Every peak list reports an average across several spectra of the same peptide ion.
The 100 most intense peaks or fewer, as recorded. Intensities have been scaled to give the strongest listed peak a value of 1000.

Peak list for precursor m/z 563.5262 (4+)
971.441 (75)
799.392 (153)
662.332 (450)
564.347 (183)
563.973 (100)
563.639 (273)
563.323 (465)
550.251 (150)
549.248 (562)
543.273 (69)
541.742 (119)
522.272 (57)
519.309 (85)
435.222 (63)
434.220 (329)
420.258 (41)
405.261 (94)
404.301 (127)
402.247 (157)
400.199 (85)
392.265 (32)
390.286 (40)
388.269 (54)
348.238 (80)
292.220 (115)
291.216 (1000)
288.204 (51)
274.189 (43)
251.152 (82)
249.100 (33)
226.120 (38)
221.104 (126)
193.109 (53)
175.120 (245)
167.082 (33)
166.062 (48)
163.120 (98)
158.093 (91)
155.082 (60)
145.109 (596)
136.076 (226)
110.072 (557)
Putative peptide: [iTRAQ4plex]-NGLSPIHM[Oxidation]AAQGDHLDC[Carbamidomethyl]VR (probable, 90%)
Chemical formula: C90[13C]3H151N30[15N]O30S2; Cleavages seen: 7 of 18
Matched peaks: 110.07 (imm H), 145.11 (tag ion), 158.09 (y1-NH3), 175.12 (y1), 251.15 (internal-IH), 274.19 (y2), 400.20 (y6 2+), 434.22 (y3), 435.22 (y3 13C), 541.74 (y9-NH3 2+), 549.25 (y4), 550.25 (y4 13C), 662.33 (y5), 799.39 (y6), 971.44 (y8)

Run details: The specimen is from Plasmodium falciparum. Fragmentation method: HCD.